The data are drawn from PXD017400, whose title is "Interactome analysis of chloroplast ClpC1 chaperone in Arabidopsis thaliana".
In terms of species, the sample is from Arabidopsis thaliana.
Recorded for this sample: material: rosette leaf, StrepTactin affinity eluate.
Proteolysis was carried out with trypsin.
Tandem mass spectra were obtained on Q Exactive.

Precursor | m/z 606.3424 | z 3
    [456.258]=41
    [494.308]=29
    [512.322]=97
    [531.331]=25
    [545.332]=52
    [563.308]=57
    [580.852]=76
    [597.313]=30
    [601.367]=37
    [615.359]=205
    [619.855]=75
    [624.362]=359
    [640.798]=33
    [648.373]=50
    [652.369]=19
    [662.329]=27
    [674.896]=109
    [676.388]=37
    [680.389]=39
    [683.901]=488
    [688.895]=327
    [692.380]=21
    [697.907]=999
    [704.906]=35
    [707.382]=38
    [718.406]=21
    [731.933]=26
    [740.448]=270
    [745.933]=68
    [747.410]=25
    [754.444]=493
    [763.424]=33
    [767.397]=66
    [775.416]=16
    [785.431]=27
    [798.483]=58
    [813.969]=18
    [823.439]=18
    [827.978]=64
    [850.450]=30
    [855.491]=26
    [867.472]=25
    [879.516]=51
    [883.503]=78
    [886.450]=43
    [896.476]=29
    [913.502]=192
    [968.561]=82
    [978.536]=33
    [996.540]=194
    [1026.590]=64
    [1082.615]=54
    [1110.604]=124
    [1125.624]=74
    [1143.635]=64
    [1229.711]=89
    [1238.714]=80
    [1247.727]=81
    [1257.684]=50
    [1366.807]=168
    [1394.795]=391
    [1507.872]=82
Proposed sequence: VGLKNPNRPIASFIFSG, probability 99%
Modifications: none
Theoretical neutral mass: 1815.9996 Da
Explained intensity: 55%
Cleavages seen: 8 of 16
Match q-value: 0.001
Precursor neutral mass: 1816.005 Da
Peptide ends: one end was not made by the enzyme
Matched peaks: [(494.308, "b5-H2O"), (512.322, "b5"), (545.332, "b10++"), (580.852, "b11++"), (615.359, "b12-H2O++"), (624.362, "b12++"), (688.895, "b13-H2O++"), (697.907, "b13++"), (745.933, "b14-NH3++"), (754.444, "b14++"), (823.439, "y8-H2O"), (827.978, "b15++"), (879.516, "b8"), (1229.711, "b12-H2O"), (1247.727, "b12"), (1366.807, "a13"), (1394.795, "b13"), (1507.872, "b14")]